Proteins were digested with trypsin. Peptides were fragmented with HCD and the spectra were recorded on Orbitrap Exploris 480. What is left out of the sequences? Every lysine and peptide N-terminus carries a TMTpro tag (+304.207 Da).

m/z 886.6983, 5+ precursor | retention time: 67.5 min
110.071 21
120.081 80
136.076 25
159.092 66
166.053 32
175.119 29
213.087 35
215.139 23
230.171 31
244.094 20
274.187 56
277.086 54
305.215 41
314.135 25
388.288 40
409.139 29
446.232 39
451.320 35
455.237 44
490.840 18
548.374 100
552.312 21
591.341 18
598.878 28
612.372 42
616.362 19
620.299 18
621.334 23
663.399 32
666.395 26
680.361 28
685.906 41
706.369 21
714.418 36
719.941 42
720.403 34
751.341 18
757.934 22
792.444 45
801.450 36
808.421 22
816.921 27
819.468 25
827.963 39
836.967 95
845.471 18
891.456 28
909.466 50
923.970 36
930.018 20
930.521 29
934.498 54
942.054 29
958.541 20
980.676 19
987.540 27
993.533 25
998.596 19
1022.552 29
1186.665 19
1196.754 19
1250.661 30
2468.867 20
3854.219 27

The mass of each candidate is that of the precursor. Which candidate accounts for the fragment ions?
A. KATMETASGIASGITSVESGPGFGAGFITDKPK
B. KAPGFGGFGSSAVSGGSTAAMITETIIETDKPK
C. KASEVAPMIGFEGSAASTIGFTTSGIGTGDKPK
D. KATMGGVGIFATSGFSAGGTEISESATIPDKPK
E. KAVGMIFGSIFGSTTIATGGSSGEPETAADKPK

The answer is KAPGFGGFGSSAVSGGSTAAMITETIIETDKPK, option B.

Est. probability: 0.99
Labelled peaks: {"y2": 548.374, "b12^2+": 836.967, "immonium F": 120.081, "b11-H2O^2+": 792.444, "y7^2+": 719.941, "b7^2+": 612.372, "b8^2+": 685.906, "cleaved tag": 305.215, "b12-H2O^2+": 827.963, "b11^2+": 801.450, "b9^2+": 714.418, "y1": 451.320, "y6^2+": 663.399, "y11^2+": 942.054, "b14^2+ isotope": 930.521, "y5^2+": 598.878, "b10^2+": 757.934, "b14^2+": 930.018, "y5": 1196.754, "y3": 980.676, "y12^2+": 998.596, "y3^2+": 490.840}